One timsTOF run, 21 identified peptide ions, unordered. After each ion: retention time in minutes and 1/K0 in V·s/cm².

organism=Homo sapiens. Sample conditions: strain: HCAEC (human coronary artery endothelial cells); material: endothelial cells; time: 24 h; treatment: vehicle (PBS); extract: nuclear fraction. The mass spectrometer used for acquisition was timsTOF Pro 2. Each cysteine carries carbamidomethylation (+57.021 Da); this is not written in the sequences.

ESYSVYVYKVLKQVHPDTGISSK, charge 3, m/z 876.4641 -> 1/K0 1.046, RT 37.1 min
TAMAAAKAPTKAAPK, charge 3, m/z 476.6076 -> 1/K0 0.842, RT 7.8 min
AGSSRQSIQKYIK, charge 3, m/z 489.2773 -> 1/K0 0.779, RT 9.2 min
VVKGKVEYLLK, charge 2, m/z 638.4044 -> 1/K0 1.000, RT 13.0 min
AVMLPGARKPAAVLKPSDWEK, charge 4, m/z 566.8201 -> 1/K0 0.913, RT 25.4 min
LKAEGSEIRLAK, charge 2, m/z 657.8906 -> 1/K0 0.956, RT 10.9 min
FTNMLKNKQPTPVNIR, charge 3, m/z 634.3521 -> 1/K0 0.894, RT 19.5 min
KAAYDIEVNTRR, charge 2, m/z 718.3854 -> 1/K0 1.012, RT 10.9 min
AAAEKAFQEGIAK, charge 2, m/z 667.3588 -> 1/K0 0.995, RT 12.4 min
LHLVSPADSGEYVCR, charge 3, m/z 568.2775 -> 1/K0 0.836, RT 23.2 min
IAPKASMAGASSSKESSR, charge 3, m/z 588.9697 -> 1/K0 0.927, RT 7.6 min
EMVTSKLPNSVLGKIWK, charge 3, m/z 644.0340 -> 1/K0 0.897, RT 36.2 min
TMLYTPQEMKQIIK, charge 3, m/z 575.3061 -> 1/K0 0.855, RT 32.6 min
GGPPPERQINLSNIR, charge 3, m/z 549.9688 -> 1/K0 0.799, RT 19.3 min
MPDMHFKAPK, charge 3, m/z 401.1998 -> 1/K0 0.750, RT 15.1 min
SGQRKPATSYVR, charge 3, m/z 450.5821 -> 1/K0 0.785, RT 7.0 min
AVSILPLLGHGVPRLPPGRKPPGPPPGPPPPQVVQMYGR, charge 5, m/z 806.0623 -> 1/K0 1.028, RT 42.5 min
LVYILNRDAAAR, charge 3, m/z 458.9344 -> 1/K0 0.781, RT 20.3 min
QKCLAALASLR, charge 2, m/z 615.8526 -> 1/K0 0.930, RT 20.5 min
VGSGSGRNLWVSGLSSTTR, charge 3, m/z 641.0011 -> 1/K0 0.846, RT 23.7 min
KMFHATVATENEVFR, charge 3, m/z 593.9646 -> 1/K0 0.830, RT 19.3 min